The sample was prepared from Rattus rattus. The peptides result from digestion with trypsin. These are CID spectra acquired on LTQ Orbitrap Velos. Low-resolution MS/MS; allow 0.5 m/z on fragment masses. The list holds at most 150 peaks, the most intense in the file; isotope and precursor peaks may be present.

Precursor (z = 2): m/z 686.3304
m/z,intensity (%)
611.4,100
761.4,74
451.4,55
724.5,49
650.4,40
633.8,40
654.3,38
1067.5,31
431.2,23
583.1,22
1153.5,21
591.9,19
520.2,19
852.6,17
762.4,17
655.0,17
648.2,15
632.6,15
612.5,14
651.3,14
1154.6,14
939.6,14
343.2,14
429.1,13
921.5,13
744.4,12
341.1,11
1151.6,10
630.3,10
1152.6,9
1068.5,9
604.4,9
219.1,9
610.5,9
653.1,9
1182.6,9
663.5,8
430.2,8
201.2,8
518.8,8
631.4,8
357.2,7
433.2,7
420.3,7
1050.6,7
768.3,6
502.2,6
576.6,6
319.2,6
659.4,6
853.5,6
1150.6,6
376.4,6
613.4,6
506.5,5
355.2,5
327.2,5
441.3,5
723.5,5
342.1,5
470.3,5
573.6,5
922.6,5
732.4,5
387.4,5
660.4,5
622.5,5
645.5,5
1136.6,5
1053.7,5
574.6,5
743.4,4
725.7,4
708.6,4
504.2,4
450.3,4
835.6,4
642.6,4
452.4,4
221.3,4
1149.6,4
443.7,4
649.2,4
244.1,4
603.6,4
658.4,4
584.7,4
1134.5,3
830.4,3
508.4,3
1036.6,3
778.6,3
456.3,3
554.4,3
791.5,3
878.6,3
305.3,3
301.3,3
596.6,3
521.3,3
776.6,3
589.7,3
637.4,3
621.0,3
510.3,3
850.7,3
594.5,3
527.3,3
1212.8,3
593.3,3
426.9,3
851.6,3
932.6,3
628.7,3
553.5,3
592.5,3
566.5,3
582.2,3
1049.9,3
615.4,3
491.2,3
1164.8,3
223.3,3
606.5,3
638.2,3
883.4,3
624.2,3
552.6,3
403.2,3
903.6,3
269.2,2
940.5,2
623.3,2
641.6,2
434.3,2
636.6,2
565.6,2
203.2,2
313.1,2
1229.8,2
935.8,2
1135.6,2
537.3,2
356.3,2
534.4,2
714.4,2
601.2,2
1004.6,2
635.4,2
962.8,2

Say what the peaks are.
451.4 y1 | 611.4 y2 | 724.5 y3 | 852.6 y4 | 939.6 y5 | 1053.7 y6 | 1182.6 y7 | 591.9 y7++ | 319.2 b2 | 433.2 b3 | 520.2 b4 | 648.2 b5 | 761.4 b6 | 921.5 b7 | 502.2 b4-H2O | 630.3 b5-H2O | 743.4 b6-H2O | 744.4 b6-NH3 | 452.4 y1 isotope | 521.3 b4 isotope | 612.5 y2 isotope | 649.2 b5 isotope | 725.7 y3 isotope | 762.4 b6 isotope | 853.5 y4 isotope | 940.5 y5 isotope

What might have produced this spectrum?
1. [+42.0106]-M[+15.9949]ENSQLC[+57.0215]K[+304.2054], secure, 99%

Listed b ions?
b2, b3, b4, b5, b6 and b7.

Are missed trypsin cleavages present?
None present.

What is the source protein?
Heterogeneous nuclear ribonucleoprotein A0 (Hnrnpa0, A0ABK0LU98, Rattus norvegicus), residues 1 to 8.